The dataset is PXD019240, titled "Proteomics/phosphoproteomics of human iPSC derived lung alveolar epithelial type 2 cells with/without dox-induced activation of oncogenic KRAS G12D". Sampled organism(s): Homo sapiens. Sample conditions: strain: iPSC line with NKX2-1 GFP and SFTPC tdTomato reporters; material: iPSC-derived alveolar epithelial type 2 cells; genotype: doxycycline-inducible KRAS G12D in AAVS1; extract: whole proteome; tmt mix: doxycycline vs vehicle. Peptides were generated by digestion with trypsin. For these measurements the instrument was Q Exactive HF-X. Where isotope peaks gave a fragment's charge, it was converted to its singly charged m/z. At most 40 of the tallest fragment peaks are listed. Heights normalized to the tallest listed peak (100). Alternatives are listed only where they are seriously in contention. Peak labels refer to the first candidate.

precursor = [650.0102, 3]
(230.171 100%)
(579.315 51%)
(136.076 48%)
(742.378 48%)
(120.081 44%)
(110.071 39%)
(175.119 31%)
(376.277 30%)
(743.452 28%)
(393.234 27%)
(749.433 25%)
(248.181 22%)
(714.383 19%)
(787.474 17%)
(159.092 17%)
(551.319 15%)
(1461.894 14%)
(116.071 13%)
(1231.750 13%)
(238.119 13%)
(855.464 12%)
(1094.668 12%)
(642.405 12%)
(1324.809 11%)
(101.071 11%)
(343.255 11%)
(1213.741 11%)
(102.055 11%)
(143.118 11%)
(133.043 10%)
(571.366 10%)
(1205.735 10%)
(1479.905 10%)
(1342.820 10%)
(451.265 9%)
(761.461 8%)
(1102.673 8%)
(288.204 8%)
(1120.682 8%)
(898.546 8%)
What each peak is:
* 101.071 = imm. Q
* 102.055 = imm. E
* 136.076 = imm. Y
* 159.092 = imm. W
* 175.119 = y1
* 230.171 = whole tag
* 288.204 = y2
* 393.234 = b1
* 451.265 = y3
* 551.319 = a2
* 579.315 = b2
* 714.383 = a3
* 742.378 = b3
* 749.433 = y6
* 855.464 = b4
Proposed sequence: [+229.1629]-YWYLTNEGIQYLR
Confidence: 0.99
Chemical formula: C90[13C]4H135N20[15N]O24 | Intensity explained: 53% | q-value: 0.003 | Protein's organism: Homo sapiens | Measured neutral mass: 1947.009 Da